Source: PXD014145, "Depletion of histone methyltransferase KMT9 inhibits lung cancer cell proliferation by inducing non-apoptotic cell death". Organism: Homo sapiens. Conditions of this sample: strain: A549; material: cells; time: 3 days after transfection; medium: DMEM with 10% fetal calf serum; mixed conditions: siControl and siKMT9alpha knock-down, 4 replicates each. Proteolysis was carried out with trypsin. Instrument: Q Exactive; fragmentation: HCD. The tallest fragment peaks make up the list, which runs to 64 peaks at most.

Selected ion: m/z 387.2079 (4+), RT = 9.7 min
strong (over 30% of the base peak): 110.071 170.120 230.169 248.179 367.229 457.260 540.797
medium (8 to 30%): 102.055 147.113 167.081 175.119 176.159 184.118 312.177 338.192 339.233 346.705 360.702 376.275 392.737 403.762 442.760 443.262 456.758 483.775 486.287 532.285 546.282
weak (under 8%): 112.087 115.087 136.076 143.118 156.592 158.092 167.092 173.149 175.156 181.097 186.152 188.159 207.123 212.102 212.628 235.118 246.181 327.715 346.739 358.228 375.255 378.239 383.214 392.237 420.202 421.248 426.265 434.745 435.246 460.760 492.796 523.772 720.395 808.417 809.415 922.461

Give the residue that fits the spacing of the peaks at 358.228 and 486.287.
Here the gap is 128.059, a match for glutamine (Q) with its residue mass of 128.059.

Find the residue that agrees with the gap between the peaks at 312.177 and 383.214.
Subtraction gives 71.037, which matches the residue mass of alanine (A) (71.037).

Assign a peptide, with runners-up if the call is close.
(tmt)-QQPHISNEAHR
Probability: 0.99

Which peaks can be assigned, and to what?
cleaved tag at 230.169; imm. H at 110.071; y1 at 175.119; b2 at 486.287; imm. E at 102.055; y2 at 312.177; b4++ at 360.702; b1 at 358.228; b6++ at 460.760; y2++ at 156.592; y3 at 383.214; imm. R-NH3 at 112.087; b4 at 720.395; y1-NH3 at 158.092

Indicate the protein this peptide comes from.
Protein TANC1 (TANC1, Q9C0D5), residues 1834 to 1844.

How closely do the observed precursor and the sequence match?
From the calculated m/z, 387.2075, an error of +0.9 ppm follows.

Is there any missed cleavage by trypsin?
No, none.